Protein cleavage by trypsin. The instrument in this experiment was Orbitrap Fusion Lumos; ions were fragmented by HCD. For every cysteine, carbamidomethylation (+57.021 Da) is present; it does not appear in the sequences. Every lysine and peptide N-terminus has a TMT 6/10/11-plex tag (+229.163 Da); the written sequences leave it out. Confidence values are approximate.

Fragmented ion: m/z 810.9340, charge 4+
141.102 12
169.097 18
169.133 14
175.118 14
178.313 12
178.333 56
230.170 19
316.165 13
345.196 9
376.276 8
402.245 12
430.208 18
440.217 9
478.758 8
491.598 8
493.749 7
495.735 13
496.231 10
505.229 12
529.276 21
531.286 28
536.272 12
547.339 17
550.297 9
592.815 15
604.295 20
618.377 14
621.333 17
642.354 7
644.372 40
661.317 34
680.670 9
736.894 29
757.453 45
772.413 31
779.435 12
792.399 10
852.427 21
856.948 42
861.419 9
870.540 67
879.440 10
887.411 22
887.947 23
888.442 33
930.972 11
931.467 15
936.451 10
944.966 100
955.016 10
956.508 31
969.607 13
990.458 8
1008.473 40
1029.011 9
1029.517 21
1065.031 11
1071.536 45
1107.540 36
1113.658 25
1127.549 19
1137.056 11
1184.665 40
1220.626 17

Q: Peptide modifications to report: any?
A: Nope.

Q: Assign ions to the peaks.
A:
m/z 141.102: internal PA-CO
m/z 169.097: internal PA
m/z 175.118: y(1)
m/z 230.170: whole tag
m/z 345.196: b(1)
m/z 402.245: y(3)
m/z 505.229: b(2)
m/z 531.286: y(4)
m/z 604.295: b(3)
m/z 644.372: y(5)
m/z 661.317: b(4)
m/z 736.894: b(9)++
m/z 757.453: y(6)
m/z 772.413: b(10)++
m/z 852.427: b(11)++
m/z 870.540: y(7)
m/z 879.440: b(12)-NH3++
m/z 887.411: b(6)
m/z 887.947: b(12)++
m/z 888.442: b(12)++ 13C
m/z 936.451: b(13)-NH3++
m/z 944.966: b(13)++
m/z 969.607: y(8)
m/z 1029.011: b(15)++
m/z 1029.517: b(15)++ 13C
m/z 1113.658: y(10)
m/z 1127.549: b(18)-H2O++

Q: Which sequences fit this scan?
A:
#1 DCVGPEVEKACANPAAGSVILLENLR	almost certain, 99%

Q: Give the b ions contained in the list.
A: b1, b2, b3, b4, b6, b9, b10, b11, b12, b13 and b15.

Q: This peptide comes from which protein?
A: Phosphoglycerate kinase 1 (PGK1, P00558), residues 98 to 123.

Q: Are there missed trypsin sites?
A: 1 skipped, after K9.